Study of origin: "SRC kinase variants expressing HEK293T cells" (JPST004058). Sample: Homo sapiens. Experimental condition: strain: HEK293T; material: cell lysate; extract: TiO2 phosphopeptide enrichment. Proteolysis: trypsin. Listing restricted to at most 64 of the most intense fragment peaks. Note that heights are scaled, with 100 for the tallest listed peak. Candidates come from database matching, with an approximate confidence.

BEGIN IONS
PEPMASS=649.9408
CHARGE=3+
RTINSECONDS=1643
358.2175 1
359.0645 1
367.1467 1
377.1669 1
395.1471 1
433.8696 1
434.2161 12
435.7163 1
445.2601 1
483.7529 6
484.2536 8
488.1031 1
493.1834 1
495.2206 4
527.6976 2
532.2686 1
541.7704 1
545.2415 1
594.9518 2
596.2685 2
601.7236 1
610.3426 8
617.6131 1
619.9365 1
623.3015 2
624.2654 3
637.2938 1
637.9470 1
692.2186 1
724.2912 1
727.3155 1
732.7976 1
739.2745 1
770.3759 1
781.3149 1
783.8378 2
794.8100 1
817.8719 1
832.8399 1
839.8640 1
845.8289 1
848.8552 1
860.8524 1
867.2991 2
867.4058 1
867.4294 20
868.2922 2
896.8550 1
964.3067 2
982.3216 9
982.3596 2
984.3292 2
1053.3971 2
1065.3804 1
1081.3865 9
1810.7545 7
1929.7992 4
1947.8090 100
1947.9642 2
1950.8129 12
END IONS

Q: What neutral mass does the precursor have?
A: That works out to 1946.801 Da: (m/z − 1.00728) × 3.

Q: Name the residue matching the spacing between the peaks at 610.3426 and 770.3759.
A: The gap equals 160.0333 and corresponds to cysteine (C) with carbamidomethylation, which has a residue mass of 160.0306.

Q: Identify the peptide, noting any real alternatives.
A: HDEIEY[+79.9663]DVPC[+57.0215]HLQGR [99%]

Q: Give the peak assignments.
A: 434.22 = y7^2 | 483.75 = y8^2 | 495.22 = b4 | 596.27 = a5 | 610.34 = y5 | 624.27 = b5 | 770.38 = y6 | 783.84 = y12^2 | 794.81 = b12^2 | 839.86 = y13-17^2 | 867.30 = b6 | 867.43 = y7 | 964.31 = b7-18 | 982.32 = b7 | 1053.40 = a8 | 1081.39 = b8 | 1810.75 = y14 | 1947.81 = precursor

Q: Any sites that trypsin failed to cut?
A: Missed sites: 0.

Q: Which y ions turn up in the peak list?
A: y5, y6, y7, y8, y12 and y14.